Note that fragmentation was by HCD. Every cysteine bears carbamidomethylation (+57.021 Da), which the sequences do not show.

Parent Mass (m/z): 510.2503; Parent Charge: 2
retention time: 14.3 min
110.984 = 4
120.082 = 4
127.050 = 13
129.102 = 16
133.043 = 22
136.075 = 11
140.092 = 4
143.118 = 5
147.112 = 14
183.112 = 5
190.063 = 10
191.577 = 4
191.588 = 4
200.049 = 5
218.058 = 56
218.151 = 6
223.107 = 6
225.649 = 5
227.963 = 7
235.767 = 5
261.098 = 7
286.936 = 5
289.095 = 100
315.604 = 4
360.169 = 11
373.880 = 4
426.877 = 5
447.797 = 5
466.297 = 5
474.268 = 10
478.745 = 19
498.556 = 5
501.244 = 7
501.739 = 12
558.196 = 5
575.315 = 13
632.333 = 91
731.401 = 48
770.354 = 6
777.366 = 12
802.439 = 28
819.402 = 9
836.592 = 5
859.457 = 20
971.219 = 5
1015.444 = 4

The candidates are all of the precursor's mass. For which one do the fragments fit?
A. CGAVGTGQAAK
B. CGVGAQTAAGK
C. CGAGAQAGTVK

Candidate A: CGAVGTGQAAK.

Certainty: 99%
Interpreted peaks: 129.10 = y1-H2O, 133.04 = a1, 147.11 = y1, 190.06 = a2, 200.05 = b2-H2O, 218.06 = b2, 218.15 = y2, 261.10 = a3, 289.10 = b3, 474.27 = y5, 501.24 = parent-H2O 2+, 501.74 = parent-NH3 2+, 575.32 = y6, 632.33 = y7, 731.40 = y8, 802.44 = y9, 859.46 = y10